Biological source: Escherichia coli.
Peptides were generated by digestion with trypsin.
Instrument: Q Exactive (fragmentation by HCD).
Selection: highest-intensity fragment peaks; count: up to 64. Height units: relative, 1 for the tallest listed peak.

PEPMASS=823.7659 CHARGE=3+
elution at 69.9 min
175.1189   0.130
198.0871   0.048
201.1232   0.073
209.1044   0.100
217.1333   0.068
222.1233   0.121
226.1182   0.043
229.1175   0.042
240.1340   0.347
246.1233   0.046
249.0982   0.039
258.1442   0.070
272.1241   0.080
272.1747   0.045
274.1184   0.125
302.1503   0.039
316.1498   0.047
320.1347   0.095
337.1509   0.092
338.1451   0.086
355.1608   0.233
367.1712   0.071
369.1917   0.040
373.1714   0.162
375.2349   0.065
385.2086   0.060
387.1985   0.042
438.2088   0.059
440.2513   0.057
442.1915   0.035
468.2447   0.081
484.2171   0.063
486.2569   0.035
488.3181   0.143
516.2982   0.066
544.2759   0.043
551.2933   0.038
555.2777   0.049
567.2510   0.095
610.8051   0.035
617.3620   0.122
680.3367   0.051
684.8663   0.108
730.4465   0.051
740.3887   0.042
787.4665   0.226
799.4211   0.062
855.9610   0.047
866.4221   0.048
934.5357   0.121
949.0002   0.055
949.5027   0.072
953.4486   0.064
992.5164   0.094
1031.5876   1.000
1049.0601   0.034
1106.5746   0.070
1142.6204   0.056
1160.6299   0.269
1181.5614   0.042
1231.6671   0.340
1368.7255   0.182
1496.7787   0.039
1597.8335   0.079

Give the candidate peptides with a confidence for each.
  EKDLSWITQHAEPFGIEITVR: 99%

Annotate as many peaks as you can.
y1+ at 175.1189; y3+ at 375.2349; y4+ at 488.3181; y5+ at 617.3620; y6+ at 730.4465; y7+ at 787.4665; y8+ at 934.5357; y9+ at 1031.5876; y9++ at 516.2982; y10+ at 1160.6299; y11+ at 1231.6671; y12+ at 1368.7255; y12++ at 684.8663; y13+ at 1496.7787; y14+ at 1597.8335; y14++ at 799.4211; y15++ at 855.9610; y16++ at 949.0002; y17++ at 992.5164; y18++ at 1049.0601; y19++ at 1106.5746; b2+ at 258.1442; b3+ at 373.1714; b4+ at 486.2569; y10-H2O+ at 1142.6204; y13-NH3++ at 740.3887; b2-H2O+ at 240.1340; b3-H2O+ at 355.1608; b4-H2O+ at 468.2447; b5-H2O+ at 555.2777; b10-H2O++ at 610.8051; int. LS at 201.1232; int. HA at 209.1044; int. DL at 229.1175; int. SW-CO at 246.1233; int. SW at 274.1184; int. PFG at 302.1503; int. DLS at 316.1498; int. HAE-H2O at 320.1347; int. HAE at 338.1451; int. TQH at 367.1712; int. TQHA at 438.2088; int. PFGIE at 544.2759; y16++ isotope at 949.5027